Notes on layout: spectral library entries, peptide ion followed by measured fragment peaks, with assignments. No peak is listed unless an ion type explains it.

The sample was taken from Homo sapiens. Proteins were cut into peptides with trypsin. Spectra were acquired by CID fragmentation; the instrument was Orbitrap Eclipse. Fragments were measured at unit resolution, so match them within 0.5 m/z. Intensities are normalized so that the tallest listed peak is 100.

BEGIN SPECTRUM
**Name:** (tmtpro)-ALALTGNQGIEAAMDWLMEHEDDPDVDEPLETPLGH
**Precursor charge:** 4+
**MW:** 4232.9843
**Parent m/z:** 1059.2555
mass/charge	Height	annotation
1686.66	14.2	b28++
1622.05	8.4	b27++
1581.53	8.1	y28++
1564.55	13.3	b26++
1496.44	11.6	y26++
1487.35	4.7	y26-H2O++
1431.95	6.2	y25++
1408.98	100.0	b23++
1396.37	4.9	y24++
1360.87	8.5	y23++
1351.48	18.8	b22++
1293.89	5.6	b21++
1237.97	12.6	y21++
1108.53	12.3	y10 iso1
1107.49	21.0	y10
1088.30	4.9	y19++
1030.75	10.6	b17++
993.52	5.5	y9 iso1
992.54	8.7	y9
974.21	10.6	b16++
864.50	18.9	y8 iso1
863.49	31.3	y8
774.60	5.1	b5
767.57	5.0	y14++
722.58	8.4	b12++
710.07	26.1	y13++
673.45	6.1	b4
565.89	12.3	b9++
560.40	5.8	b3
524.31	12.2	y5
423.23	5.5	y4
END SPECTRUM
Confidence in the match: 99%

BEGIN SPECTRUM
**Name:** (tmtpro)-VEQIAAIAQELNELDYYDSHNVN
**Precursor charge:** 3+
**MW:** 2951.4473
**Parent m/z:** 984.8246
mass/charge	Height	annotation
1482.59	1.0	y12
1240.59	1.2	y10 iso1
1239.51	2.0	y10
1134.55	2.7	b17++
1127.45	1.9	y9 iso1
1126.37	3.1	y9
1101.61	1.3	b8 iso1
1100.66	2.5	b8
1052.97	2.7	b16++
1030.64	3.6	b7 iso1
1029.63	8.9	b7
1012.45	1.0	y8 iso1
1011.35	3.1	y8
941.15	100.0	b22+++
916.50	2.8	b6
914.28	5.0	b14++
857.64	16.8	b13++
849.36	1.6	y7 iso1
848.38	4.5	y7
736.01	3.1	b11++
685.28	4.8	y6
679.51	7.3	b10++
END SPECTRUM
Confidence in the match: 99%